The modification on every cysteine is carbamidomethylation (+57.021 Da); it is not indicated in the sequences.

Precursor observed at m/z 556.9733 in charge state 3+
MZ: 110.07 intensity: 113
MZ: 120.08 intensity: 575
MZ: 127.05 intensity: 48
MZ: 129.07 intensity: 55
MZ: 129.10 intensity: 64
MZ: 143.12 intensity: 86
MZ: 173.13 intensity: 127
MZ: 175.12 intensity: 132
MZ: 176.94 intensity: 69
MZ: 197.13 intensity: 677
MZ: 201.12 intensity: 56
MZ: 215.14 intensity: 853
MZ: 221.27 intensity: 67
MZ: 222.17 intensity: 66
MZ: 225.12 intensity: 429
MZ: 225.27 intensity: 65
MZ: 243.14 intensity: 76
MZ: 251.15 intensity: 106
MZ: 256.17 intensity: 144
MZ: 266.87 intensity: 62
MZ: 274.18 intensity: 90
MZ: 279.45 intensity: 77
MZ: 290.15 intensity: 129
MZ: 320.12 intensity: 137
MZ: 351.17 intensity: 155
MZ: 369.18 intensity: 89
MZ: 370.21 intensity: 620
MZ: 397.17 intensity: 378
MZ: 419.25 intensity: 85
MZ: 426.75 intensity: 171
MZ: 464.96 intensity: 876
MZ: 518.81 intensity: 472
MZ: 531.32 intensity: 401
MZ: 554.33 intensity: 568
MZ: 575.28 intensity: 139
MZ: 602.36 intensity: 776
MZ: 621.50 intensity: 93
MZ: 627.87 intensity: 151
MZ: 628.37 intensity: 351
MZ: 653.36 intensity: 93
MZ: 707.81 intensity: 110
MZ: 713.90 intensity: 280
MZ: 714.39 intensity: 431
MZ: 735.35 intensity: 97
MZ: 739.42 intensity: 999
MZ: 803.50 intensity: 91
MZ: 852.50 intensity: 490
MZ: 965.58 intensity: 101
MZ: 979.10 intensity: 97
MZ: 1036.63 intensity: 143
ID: ELGDFAALLHAGLSVR [99%]
Mods: none
Formula: C75H121N21O22
Monoisotopic mass: 1667.8995 Da
Precursor mass error: -0.9 ppm
Intensity explained: 68%
Bonds covered: 11 of 15
Organism: Homo sapiens
Residues the ladder does not order: E1-L2, G3-D4, G12-S14
Assigned peaks: 175.12 (y1) | 274.18 (y2) | 531.32 (y5) | 602.36 (y6) | 739.42 (y7) | 370.21 (y7++) | 852.50 (y8) | 426.75 (y8++) | 965.58 (y9) | 1036.63 (y10) | 518.81 (y10++) | 554.33 (y11++) | 627.87 (y12++) | 713.90 (y14++) | 243.14 (b2) | 225.12 (b2-H2O) | 397.17 (b4-H2O) | 215.14 (a2) | 129.07 (internal AG) | 173.13 (internal LS-CO) | 201.12 (internal LS) | 251.15 (internal LH) | 256.17 (internal AAL) | 290.15 (internal FAA) | 320.12 (internal GDF) | 110.07 (imm(H)) | 120.08 (imm(F))

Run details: Source species: Homo sapiens. The fragments were produced by HCD.